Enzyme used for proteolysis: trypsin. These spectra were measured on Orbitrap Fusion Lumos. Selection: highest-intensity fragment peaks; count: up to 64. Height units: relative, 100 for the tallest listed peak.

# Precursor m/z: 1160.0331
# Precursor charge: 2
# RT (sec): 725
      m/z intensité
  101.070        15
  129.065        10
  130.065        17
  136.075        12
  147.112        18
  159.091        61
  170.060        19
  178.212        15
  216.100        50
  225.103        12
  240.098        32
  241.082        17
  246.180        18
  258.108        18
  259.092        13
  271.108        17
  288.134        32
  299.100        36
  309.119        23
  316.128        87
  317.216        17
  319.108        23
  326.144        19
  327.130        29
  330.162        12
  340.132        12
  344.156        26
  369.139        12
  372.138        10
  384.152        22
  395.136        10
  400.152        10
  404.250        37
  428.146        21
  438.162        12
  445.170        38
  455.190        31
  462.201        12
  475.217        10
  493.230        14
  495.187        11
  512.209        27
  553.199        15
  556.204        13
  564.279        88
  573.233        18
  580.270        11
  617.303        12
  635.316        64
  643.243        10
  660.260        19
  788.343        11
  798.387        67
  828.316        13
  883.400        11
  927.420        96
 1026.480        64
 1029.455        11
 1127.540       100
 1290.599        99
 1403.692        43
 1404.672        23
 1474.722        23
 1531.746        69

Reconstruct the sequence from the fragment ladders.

For precursor m/z 1160.0331 and charge 2+: neutral mass 2318.052 Da.

Starting from water plus a proton (19.018), the y series reads from the C-terminus:
y1 147.112: +128.094 = K
y2 246.180: +99.068 = V
y3 317.216: +71.036 = A
y4 404.250: +87.034 = S
y5 564.279: +160.029 = C(+57.02)
y6 635.316: +71.037 = A
y7 798.387: +163.071 = Y
y8 927.420: +129.033 = E
y9 1026.480: +99.060 = V
y10 1127.540: +101.060 = T
y11 1290.599: +163.059 = Y
y12 1403.692: +113.093 = L/I
y13 1474.722: +71.030 = A
y14 1531.746: +57.024 = G
Step from the final y ion to the whole peptide (MH+): 787.31 = an unread stretch

b series read N-terminus first; origin at a proton (1.007):
b2 316.128: +315.121 = a gap consistent with E + W
b3 445.170: +129.042 = E
b4 573.233: +128.063 = Q
b5 660.260: +87.027 = S
b ion 1029.455: +369.195 = an unread stretch

Across the two ladders, b 660.260 to the complement of y 1531.746: 128.06 = Q

Putting the steps together: <315.121>EQSQGALYTVEYAC(+57.02)SAVK. This is not a full sequence. L stands for leucine or isoleucine, which have the same mass.

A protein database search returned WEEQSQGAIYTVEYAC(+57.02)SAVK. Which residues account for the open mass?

The gap of 315.121 is WE, calculated 315.122.
Whole peptide: calculated 2318.053 Da, measured 2318.052.

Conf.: 99%
Annotation:
1127.54	y10
1290.60	y11
927.42	y8
564.28	y5
316.13	b2
1531.75	y14
798.39	y7
1026.48	y9
635.32	y6
159.09	immonium W
1403.69	y12
445.17	b3
404.25	y4
240.10	int. EQ-H2O
288.13	a2
344.16	int. QSQ
1474.72	y13
319.11	int. AC(+57.02)S
660.26	b5
326.14	int. QSQ-H2O
573.23	b4
147.11	y1
246.18	y2
258.11	int. EQ
241.08	int. EE-H2O
317.22	y3
101.07	immonium Q
493.23	int. YTVE
828.32	b7-NH3
556.20	b4-NH3
259.09	int. EE
136.08	immonium Y
617.30	y6-H2O
330.16	int. TVE
1029.46	b9
129.07	int. GA
395.14	int. YAC(+57.02)